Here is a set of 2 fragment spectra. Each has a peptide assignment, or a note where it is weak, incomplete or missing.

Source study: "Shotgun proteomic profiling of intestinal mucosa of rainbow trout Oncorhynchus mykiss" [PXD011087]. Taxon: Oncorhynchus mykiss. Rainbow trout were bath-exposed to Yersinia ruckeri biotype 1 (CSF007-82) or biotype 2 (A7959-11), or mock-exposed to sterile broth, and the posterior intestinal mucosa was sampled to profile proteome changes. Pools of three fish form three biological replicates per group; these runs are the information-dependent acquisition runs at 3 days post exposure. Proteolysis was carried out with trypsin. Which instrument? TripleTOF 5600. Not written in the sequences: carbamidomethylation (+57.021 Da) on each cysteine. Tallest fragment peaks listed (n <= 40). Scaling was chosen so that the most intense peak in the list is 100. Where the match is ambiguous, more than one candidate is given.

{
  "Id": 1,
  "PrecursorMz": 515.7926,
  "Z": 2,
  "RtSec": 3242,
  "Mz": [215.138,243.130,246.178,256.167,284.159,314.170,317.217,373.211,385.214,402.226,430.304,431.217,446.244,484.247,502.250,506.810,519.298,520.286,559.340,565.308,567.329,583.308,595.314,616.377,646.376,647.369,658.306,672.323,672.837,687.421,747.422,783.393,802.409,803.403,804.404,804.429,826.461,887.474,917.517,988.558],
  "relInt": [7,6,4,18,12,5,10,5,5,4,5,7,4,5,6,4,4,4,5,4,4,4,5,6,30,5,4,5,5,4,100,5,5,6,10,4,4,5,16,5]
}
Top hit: [Acetyl]-AGITSLEAVK [0.35]; or [Acetyl]-AGITSIEAVK [0.35]; or [Acetyl]-AGLTSLEAVK [0.25]
Mass alone cannot separate the I and L versions.
Ion assignments (first sequence): {"y(2)": 246.178, "y(3)": 317.217, "y(5)": 559.340, "y(6)": 646.376, "y(7)": 747.422, "y(9)": 917.517, "b(3)": 284.159, "b(4)": 385.214, "a(3)": 256.167, "int(IT)": 215.138, "int(LEA)": 314.170}

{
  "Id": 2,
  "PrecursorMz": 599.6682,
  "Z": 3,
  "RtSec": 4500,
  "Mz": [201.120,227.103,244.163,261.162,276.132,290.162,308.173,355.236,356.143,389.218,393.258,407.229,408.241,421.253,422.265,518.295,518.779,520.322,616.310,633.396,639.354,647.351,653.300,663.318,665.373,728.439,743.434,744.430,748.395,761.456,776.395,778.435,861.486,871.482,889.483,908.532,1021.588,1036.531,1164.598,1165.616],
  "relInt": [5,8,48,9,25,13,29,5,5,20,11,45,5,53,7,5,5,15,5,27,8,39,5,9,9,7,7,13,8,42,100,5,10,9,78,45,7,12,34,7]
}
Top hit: HGIIPEEIFQLLYPK [0.50]; or HGIIPEELFQILYPK [0.50]
Mass alone cannot separate the I and L versions.
Ion assignments (first sequence): {"y(2)": 244.163, "y(3)": 407.229, "y(4)": 520.322, "y(5)": 633.396, "y(6)": 761.456, "y(7)": 908.532, "y(8)": 1021.588, "b(3)": 308.173, "b(4)": 421.253, "b(6)": 647.351, "b(7)": 776.395, "b(8)": 889.483, "b(9)": 1036.531, "b(9)^2": 518.779, "b(10)": 1164.598, "b(11)^2": 639.354, "y(3)-18": 389.218, "y(6)-17": 744.430, "b(3)-18": 290.162, "b(8)-18": 871.482, "a(4)": 393.258, "a(7)": 748.395, "a(8)": 861.486, "int(PE)": 227.103, "int(IF)": 261.162, "int(FQ)": 276.132, "int(QLL)": 355.236, "int(PEE)": 356.143, "int(QLLY)": 518.295}